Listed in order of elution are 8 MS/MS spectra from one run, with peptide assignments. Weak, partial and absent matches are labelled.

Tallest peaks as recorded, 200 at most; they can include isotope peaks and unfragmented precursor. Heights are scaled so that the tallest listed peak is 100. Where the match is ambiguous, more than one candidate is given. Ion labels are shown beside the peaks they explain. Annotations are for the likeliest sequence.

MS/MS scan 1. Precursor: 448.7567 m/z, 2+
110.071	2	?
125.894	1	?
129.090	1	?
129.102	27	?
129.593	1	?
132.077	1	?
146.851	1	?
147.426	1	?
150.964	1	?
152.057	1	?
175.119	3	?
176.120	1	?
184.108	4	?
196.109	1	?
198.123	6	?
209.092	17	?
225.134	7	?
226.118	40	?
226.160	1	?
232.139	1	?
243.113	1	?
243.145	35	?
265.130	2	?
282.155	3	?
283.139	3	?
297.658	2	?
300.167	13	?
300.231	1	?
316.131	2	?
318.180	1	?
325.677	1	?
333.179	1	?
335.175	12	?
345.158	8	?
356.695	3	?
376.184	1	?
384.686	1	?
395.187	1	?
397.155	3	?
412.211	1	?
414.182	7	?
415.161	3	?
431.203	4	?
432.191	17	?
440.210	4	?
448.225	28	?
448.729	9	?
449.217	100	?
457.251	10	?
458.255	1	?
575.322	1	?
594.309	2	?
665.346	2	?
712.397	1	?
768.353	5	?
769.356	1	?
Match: no confident match
Part of the spectrum fits: KCAHPNAR, 2+, precursor 448.73. Ions: y1 175.12, b4 440.21, y4 457.25, y5 594.31, y6 665.35, y7 768.35

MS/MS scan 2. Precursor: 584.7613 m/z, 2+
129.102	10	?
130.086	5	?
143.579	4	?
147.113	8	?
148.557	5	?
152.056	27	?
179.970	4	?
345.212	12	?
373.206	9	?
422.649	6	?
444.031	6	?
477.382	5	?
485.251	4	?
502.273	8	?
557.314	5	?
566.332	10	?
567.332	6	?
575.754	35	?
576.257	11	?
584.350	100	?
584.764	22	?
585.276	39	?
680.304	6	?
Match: no confident match

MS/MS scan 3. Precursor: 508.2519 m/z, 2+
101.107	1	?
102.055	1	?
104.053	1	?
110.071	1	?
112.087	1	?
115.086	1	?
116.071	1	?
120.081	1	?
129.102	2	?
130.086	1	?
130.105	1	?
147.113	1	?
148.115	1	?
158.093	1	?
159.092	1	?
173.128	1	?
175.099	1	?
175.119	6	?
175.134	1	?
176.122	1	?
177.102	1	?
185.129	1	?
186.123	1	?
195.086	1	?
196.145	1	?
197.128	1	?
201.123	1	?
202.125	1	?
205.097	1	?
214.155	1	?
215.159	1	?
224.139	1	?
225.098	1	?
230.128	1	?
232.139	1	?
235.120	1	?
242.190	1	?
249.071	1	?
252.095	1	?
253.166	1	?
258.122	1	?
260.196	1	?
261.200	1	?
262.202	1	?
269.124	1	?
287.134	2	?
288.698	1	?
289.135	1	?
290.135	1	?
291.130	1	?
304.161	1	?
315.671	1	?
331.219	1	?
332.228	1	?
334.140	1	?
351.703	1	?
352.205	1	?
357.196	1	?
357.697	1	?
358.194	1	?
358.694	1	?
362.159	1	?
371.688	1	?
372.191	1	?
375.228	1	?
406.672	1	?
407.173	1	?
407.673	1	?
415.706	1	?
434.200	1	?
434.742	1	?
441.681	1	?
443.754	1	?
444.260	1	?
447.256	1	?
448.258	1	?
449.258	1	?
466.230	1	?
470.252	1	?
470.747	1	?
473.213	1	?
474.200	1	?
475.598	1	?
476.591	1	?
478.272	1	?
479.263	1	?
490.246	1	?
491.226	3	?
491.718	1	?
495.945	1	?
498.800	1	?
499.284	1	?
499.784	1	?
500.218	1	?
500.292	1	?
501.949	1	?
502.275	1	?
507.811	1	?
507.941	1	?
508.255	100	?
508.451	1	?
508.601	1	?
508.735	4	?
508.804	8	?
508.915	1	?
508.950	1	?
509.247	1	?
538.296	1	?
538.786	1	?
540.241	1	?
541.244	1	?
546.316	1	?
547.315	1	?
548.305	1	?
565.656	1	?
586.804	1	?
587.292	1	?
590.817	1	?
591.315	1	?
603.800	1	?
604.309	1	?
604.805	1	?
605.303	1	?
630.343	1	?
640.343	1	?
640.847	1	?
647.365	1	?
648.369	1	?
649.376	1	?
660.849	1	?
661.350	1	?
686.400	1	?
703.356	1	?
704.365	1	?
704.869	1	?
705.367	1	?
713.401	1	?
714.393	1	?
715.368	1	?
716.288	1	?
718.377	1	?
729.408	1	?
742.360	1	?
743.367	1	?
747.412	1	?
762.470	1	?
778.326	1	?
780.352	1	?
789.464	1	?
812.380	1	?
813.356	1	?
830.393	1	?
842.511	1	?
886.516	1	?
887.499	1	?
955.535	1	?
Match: no reliable match

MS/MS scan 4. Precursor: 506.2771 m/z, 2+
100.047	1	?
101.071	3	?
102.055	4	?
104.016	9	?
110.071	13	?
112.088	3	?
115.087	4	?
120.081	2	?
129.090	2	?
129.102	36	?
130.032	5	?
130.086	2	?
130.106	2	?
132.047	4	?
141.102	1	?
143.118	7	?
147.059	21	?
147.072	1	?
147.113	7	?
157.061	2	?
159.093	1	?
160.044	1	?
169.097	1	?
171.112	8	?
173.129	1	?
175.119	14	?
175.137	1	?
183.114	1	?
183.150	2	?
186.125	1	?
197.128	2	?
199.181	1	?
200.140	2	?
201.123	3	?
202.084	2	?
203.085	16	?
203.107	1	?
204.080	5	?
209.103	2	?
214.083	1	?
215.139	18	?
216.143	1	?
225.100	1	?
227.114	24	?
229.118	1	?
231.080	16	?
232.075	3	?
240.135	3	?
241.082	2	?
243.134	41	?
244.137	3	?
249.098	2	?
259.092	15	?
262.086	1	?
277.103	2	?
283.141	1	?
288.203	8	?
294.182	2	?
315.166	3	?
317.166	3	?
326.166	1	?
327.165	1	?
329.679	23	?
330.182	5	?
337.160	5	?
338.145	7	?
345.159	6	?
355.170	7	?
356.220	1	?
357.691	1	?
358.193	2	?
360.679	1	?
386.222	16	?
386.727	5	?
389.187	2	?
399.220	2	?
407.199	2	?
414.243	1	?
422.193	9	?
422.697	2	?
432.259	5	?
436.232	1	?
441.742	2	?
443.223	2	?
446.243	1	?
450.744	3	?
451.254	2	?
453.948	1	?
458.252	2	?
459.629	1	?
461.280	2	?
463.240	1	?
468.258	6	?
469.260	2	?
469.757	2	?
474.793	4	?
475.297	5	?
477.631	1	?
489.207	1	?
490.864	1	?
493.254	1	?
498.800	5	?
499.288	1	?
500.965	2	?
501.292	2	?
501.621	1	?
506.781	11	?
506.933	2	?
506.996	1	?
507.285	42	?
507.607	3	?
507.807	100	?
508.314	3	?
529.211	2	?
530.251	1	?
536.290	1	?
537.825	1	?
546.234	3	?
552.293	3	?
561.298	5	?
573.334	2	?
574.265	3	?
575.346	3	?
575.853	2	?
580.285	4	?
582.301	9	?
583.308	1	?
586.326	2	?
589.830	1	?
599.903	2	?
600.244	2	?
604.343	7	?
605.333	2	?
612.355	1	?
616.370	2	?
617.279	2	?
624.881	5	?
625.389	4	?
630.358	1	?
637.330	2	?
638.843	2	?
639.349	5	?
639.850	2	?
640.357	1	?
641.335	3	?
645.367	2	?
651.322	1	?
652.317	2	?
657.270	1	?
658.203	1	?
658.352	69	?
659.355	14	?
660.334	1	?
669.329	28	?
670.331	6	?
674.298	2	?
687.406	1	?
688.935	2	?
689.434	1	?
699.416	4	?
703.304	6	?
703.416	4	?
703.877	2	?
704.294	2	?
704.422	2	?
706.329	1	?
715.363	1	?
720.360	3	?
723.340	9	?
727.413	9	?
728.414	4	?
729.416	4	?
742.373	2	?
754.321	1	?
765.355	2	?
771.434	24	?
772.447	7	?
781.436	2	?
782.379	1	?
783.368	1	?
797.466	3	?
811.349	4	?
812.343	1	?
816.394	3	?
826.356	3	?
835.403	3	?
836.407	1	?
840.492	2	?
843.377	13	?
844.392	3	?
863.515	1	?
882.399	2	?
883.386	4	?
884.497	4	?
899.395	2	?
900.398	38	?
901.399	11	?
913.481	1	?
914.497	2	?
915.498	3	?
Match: no confident match

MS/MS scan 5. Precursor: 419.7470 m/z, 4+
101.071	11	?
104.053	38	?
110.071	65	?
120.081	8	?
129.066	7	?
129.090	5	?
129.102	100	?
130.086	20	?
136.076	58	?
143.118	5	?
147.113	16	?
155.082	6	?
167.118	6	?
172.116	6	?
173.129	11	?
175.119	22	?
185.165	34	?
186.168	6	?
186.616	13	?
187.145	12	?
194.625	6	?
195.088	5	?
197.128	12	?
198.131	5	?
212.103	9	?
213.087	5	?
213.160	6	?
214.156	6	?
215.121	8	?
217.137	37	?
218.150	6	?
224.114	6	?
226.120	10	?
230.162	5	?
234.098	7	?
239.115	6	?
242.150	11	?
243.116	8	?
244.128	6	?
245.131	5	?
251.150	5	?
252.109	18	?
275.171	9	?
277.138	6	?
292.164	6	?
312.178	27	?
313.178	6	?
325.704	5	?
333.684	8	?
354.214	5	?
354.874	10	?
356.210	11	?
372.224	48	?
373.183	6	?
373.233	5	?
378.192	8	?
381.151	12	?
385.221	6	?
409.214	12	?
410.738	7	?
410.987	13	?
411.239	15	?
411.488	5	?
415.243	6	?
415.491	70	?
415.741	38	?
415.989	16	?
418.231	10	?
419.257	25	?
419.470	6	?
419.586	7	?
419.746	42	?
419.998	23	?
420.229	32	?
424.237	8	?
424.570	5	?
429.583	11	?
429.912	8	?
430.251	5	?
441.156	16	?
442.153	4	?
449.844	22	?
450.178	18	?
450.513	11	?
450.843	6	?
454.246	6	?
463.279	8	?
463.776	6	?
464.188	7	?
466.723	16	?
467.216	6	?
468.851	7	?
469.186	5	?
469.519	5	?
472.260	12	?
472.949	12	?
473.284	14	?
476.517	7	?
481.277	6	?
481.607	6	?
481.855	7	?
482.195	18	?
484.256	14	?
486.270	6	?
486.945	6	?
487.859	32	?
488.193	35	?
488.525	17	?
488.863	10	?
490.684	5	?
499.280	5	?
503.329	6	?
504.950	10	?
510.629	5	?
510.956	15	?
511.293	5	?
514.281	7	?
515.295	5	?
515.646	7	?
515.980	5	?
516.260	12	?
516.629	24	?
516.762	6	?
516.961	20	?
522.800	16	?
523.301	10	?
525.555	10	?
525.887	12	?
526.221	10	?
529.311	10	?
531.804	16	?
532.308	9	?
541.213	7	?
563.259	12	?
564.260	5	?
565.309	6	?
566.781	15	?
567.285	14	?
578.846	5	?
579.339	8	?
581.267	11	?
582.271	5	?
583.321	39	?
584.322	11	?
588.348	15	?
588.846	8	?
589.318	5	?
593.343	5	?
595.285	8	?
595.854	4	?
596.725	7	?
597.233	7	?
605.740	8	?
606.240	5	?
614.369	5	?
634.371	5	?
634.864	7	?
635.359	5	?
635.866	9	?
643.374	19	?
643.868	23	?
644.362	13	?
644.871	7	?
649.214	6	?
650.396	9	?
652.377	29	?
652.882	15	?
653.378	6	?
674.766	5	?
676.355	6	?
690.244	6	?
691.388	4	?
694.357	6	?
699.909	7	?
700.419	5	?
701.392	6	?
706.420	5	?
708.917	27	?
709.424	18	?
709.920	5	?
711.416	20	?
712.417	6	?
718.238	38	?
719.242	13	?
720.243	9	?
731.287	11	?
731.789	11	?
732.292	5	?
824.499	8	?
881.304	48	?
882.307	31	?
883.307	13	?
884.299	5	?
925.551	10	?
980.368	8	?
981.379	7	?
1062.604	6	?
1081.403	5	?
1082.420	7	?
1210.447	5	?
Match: no peptide assigned

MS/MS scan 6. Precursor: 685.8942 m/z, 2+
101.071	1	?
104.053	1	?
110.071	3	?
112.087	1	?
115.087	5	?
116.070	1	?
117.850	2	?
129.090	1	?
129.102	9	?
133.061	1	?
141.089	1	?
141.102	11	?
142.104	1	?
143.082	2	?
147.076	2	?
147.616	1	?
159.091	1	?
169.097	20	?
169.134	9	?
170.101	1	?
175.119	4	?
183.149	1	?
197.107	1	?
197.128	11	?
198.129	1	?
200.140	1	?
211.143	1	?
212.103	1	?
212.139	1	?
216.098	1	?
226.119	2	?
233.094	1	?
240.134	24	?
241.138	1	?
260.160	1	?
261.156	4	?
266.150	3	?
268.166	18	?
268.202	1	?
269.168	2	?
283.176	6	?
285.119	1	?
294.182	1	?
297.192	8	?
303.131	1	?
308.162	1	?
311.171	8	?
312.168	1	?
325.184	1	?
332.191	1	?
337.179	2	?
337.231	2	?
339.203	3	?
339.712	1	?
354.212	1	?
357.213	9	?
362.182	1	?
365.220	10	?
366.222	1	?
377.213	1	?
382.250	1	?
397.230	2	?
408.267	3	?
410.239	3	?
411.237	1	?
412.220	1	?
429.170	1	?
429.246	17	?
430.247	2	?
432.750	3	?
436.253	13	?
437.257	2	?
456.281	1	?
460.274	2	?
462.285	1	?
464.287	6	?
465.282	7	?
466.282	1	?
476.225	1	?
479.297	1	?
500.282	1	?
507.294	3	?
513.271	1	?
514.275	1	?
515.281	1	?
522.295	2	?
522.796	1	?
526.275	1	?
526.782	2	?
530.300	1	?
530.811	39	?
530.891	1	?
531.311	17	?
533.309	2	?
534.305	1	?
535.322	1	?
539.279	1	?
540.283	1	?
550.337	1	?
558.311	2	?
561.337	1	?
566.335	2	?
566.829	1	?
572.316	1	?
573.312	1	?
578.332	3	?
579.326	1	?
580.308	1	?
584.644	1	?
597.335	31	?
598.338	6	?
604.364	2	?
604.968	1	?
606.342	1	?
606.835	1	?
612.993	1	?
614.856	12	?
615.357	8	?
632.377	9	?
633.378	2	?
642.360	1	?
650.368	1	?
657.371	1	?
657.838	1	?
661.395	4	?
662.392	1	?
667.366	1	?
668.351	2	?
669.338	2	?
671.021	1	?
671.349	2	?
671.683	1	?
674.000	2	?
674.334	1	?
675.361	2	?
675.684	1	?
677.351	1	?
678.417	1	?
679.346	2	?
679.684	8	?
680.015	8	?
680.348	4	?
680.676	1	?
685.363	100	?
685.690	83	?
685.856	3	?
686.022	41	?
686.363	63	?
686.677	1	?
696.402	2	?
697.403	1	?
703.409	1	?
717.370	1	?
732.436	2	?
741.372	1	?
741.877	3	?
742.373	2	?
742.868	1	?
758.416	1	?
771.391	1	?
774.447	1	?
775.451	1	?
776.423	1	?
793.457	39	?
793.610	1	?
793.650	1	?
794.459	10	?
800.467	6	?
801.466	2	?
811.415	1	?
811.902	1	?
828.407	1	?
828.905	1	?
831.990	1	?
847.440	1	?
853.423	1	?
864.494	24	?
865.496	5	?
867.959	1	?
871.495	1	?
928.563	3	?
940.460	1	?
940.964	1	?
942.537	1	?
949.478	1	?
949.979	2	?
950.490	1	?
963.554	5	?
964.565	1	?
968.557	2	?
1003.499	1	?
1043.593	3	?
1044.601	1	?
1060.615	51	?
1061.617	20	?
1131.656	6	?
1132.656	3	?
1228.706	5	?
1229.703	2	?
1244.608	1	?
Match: none found

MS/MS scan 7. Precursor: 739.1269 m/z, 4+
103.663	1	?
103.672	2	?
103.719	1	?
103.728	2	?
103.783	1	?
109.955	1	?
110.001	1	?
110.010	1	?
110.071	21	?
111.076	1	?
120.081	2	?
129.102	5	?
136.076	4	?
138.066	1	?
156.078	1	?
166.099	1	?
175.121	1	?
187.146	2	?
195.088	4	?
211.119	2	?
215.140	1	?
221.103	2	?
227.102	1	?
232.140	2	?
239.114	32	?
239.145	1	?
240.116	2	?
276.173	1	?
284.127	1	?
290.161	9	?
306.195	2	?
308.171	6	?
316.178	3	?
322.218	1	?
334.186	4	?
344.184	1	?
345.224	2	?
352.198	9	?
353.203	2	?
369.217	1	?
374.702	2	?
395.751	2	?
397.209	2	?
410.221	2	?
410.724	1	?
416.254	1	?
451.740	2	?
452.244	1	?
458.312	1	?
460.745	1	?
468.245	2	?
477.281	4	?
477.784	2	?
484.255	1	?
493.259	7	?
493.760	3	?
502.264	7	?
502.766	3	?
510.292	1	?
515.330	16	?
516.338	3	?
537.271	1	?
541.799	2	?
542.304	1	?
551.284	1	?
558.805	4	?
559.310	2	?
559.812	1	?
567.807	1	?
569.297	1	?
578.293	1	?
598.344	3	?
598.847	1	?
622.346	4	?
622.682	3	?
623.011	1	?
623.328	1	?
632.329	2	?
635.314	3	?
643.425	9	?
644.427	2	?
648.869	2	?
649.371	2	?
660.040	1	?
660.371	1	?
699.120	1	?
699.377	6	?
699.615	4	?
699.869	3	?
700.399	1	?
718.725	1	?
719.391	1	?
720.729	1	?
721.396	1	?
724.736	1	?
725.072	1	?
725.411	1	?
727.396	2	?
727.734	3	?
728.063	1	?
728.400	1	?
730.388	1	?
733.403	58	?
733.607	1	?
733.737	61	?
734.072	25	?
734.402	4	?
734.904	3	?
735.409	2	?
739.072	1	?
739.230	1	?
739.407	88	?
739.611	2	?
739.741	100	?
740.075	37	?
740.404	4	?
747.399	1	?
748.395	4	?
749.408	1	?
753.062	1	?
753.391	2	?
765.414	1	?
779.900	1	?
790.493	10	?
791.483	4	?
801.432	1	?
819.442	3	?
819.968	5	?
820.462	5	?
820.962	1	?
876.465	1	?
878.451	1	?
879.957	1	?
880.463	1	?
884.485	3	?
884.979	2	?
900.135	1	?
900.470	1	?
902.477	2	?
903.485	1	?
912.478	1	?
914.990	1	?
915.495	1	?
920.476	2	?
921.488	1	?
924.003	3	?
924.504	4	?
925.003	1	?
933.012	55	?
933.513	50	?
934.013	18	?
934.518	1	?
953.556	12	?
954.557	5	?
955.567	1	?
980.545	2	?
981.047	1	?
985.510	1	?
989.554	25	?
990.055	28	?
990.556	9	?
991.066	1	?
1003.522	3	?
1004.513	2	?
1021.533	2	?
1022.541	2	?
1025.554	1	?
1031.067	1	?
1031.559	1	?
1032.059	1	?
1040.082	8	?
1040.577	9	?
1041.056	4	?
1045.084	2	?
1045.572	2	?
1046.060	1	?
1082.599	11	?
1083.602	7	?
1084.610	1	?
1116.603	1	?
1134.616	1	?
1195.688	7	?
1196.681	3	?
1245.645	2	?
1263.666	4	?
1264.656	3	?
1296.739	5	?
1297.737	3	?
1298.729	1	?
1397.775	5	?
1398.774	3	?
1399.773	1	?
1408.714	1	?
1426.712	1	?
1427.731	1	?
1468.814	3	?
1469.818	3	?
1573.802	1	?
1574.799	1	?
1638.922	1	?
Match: none found
Part of the spectrum fits: HTLPEGLATTLEYFKGILGR, 3+, precursor 739.41. Ions: y1 175.12, y2 232.14, b2 239.11, y3 345.22, b3 352.20, y4 458.31, y5 515.33, b5 578.29, b6 635.31, y6 643.43, b7 748.40, y7 790.49, y8 953.56, b10 1021.53, y9 1082.60, b11 1134.62, y10 1195.69, b12 1263.67, y11 1296.74, y12 1397.78, b13 1426.71, y13 1468.81, y15 1638.92

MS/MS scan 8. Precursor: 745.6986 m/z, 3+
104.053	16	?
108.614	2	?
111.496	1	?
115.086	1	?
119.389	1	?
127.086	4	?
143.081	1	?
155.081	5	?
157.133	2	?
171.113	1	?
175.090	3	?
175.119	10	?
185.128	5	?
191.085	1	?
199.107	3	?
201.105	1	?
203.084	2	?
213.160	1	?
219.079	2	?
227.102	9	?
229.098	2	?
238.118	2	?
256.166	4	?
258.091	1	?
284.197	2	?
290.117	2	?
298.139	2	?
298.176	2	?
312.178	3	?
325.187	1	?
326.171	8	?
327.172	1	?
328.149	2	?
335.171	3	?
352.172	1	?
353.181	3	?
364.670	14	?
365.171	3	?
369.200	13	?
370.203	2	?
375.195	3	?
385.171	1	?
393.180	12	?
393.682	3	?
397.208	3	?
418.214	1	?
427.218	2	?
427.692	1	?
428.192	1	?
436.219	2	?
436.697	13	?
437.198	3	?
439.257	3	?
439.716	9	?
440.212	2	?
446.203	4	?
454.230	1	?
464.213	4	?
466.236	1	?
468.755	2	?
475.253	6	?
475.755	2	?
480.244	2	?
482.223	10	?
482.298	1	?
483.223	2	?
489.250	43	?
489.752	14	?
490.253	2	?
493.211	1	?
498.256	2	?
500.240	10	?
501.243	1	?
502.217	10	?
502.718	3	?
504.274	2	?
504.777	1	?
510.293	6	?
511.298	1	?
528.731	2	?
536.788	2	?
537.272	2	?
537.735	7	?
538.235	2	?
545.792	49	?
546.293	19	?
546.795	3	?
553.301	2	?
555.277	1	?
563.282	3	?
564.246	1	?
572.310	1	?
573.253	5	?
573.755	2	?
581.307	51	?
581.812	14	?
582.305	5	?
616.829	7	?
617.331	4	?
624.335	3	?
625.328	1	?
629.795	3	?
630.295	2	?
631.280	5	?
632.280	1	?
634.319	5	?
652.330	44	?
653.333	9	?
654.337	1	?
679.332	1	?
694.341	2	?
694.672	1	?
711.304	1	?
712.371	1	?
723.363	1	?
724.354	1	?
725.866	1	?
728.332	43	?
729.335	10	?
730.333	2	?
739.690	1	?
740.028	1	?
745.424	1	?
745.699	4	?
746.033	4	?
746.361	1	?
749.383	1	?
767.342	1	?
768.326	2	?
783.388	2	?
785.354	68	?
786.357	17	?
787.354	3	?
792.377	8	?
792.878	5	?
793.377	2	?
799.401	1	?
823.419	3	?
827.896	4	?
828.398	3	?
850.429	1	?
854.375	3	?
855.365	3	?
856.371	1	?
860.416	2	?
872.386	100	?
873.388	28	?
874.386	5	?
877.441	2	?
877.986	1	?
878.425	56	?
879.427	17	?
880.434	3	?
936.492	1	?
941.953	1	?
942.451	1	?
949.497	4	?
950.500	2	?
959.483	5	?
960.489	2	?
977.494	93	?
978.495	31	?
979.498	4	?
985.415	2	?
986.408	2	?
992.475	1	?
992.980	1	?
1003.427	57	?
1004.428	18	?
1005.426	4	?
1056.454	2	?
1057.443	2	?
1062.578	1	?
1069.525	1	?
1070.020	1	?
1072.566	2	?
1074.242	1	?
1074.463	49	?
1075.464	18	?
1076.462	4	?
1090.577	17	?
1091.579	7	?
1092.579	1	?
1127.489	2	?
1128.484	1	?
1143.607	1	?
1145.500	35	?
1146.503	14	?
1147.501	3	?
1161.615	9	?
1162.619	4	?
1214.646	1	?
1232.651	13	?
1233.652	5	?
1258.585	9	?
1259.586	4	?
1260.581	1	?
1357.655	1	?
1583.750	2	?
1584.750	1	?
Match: unassigned

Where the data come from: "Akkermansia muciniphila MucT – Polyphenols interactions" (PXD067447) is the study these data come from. This one is from Akkermansia muciniphila ATCC BAA-835. Recorded for this sample: strain: MucT (ATCC BAA-835); material: cells; medium: basal medium; treatment: vehicle control; time: 12 h. Protein digestion was performed with trypsin. Acquisition details: instrument Orbitrap Exploris 480, fragmentation HCD.